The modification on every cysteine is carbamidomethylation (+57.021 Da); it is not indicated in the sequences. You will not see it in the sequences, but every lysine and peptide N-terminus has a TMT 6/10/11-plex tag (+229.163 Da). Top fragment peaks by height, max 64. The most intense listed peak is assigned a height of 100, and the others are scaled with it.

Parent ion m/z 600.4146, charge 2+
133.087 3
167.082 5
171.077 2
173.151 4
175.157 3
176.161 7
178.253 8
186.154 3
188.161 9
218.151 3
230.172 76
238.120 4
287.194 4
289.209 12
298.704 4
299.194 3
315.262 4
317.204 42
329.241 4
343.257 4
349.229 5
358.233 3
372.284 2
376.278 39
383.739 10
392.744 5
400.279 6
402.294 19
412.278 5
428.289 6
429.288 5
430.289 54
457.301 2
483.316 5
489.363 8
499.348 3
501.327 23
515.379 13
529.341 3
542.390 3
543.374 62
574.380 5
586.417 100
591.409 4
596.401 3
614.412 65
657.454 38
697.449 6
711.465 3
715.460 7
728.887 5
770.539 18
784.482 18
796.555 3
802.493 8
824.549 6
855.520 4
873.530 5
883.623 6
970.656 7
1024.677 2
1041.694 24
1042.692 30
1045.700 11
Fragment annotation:
376.278 y1
489.363 y2
586.417 y3
657.454 y4
770.539 y5
883.623 y6
317.204 b1
430.289 b2
543.374 b3
614.412 b4
711.465 b5
824.549 b6
412.278 b2-H2O
596.401 b4-H2O
289.209 a1
402.294 a2
515.379 a3
796.555 a6
591.409 prec-H2O++
230.172 tag ion
Assignment: SLLAPLK
Est. probability: 99%
Mods: only the fixed ones; Elemental formula: C51[13C]8H104N10[15N]2O13; Intensity explained: 67%; From protein: Large ribosomal subunit protein uL2 (rplB, B8G1W9); Residues: 32-38; Taxon: Desulfitobacterium hafniense; Observed mass: 1198.815 Da

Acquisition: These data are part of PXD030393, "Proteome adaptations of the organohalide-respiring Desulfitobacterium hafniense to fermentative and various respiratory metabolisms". The sample originates from Desulfitobacterium hafniense DCB-2. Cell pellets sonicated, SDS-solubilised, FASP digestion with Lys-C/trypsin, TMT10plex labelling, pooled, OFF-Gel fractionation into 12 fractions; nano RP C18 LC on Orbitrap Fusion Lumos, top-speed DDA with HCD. Sample conditions: strain: DCB-2; material: cells; extract: OFF-Gel peptide fraction; fraction: 12. Enzymatic digestion was performed using trypsin. For these measurements the instrument was Orbitrap Fusion Lumos and fragmentation was done by HCD.